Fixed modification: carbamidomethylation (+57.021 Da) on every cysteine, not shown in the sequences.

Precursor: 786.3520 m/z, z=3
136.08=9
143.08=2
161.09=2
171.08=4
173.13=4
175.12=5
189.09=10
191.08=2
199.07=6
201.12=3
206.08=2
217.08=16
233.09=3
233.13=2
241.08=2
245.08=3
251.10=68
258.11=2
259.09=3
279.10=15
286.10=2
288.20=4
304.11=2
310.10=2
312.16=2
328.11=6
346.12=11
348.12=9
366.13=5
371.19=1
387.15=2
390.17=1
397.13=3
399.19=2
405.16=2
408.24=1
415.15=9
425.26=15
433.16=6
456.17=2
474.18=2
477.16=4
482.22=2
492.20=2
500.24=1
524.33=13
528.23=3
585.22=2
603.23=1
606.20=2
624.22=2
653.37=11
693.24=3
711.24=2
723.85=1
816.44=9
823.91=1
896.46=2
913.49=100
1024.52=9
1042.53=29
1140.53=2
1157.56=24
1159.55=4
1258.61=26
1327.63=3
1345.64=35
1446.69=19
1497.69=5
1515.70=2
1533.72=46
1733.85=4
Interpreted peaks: 913.49 = y7 | 251.10 = a2 | 1533.72 = y13 | 1345.64 = y11 | 1042.53 = y8 | 1258.61 = y10 | 1157.56 = y9 | 1446.69 = y12 | 217.08 = internal-SE | 279.10 = b2 | 425.26 = y3 | 524.33 = y4 | 346.12 = internal-SEE | 653.37 = y5 | 189.09 = internal-ST | 136.08 = immonium Y | 348.12 = b3-18 | 1024.52 = y8-18 | 816.44 = y6 | 433.16 = internal-SEES | 328.11 = internal-SEE-18 | 199.07 = internal-SE-18 | 366.13 = b3 | 175.12 = y1 | 171.08 = internal-ST-18 | 288.20 = y2 | 173.13 = internal-SI-28 | 477.16 = b4-18 | 1733.85 = y15 | 259.09 = internal-EE | 201.12 = internal-SI | 245.08 = internal-DE | 693.24 = b6-18 | 1327.63 = y11-18 | 1515.70 = y13-18 | 896.46 = y7-17 | 161.09 = internal-ST-28 | 286.10 = internal-STD-18 | 405.16 = internal-TSTD | 304.11 = internal-STD | 241.08 = internal-EE-18 | 624.22 = b5 | 606.20 = b5-18 | 1140.53 = y9-17 | 390.17 = internal-EPY | 823.91 = y14^2 | 408.24 = y3-17 | 723.85 = y12^2
Assignment: DYSEESISTSTDEPYEVHLR 99%
Error: -0.0 ppm; Explained intensity: 91%; Source protein: Nesprin-1-like isoform X1 (LOC113497210, A0A7E5VVT2); Taxon: Trichoplusia ni; Neutral mass: 2356.034 Da; Order not fixed by the main ion series: D1-Y2

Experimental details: Species listed for the study: Spodoptera frugiperda and Trichoplusia ni. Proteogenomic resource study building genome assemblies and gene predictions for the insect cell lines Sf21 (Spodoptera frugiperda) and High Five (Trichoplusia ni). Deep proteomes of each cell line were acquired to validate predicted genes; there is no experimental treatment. The sample: strain: High Five; material: cells; extract: tryptic peptides, high pH reversed-phase prefractionated; method: MaxQuant Andromeda peak list, HCD FTMS. Proteins were cut into peptides with trypsin. Peaks come from MaxQuant's processed lists, in which most multiply charged fragments are given as 1+.